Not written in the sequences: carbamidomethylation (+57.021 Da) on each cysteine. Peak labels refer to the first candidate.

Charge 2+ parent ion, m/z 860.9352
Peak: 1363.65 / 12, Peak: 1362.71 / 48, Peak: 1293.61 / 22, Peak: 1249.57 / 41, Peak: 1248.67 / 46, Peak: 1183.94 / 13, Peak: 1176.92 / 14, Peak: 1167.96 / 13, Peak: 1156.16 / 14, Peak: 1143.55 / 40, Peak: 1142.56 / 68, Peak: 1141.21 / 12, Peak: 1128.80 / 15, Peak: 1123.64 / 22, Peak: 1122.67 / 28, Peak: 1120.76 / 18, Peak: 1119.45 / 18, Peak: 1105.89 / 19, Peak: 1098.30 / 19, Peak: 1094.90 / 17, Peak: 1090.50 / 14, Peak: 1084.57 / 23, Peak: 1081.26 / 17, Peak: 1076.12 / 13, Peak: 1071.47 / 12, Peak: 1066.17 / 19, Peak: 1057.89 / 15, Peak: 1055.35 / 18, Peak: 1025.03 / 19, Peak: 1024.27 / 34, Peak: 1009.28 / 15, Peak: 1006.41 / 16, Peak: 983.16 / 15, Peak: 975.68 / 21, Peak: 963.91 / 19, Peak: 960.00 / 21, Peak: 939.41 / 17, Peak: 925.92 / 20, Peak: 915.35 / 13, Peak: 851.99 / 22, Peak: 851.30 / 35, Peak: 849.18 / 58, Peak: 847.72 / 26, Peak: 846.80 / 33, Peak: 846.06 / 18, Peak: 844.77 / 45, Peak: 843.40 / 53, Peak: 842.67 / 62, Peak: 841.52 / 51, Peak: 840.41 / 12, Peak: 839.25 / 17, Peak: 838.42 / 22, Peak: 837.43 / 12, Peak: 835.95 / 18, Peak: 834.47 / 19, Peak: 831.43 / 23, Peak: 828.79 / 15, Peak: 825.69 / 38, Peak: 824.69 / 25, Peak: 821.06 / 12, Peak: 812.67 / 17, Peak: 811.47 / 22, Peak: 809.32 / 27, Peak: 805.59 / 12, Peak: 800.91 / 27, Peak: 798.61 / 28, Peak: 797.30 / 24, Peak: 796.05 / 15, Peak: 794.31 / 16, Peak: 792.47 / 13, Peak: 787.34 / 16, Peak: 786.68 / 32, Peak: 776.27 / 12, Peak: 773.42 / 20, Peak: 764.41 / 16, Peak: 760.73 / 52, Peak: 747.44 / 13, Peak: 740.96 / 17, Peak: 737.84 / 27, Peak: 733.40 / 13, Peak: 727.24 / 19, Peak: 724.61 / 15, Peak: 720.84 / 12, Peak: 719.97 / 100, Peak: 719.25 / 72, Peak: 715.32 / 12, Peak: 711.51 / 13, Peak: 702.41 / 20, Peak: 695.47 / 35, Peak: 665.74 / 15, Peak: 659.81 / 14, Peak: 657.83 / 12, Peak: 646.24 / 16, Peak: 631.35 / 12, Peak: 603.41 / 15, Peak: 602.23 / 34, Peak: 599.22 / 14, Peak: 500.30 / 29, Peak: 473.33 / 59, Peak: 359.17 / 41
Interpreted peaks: y3 +PSR = 359.17, y4 +N = 473.33, y5 +E = 602.23, y6 +I = 715.32, y8 +LM[Oxidation] = 975.68, y9 +F = 1122.67, y12^2+ +EAV = 711.51, b5 = 500.30, b6 +V = 599.22, b11 = 1248.67, b12 +N = 1362.71, b8-18 = 841.52, precursor-18^2+ = 851.99, y5 13C = 603.41, y9 13C = 1123.64, b11 13C = 1249.57, b12 13C = 1363.65
Rank 1: DAIEAVFLM[Oxidation]IENPSR
Chance of being right: 95%
Chemical formula: C75H121N19O25S; Calculated mass: 1719.8502 Da; Mass error: +3.3 ppm; Matched intensity: 21%; Organism: Ceratopteris richardii; Order not shown by the fragments: D1-I3, E4-A5, L8-M9, P13-R15

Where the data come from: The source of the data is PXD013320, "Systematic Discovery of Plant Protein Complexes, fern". Biological source: Ceratopteris richardii. Digestion protease: trypsin. Measured on Orbitrap Fusion. Fragments were measured at unit resolution, so match them within 0.5 m/z.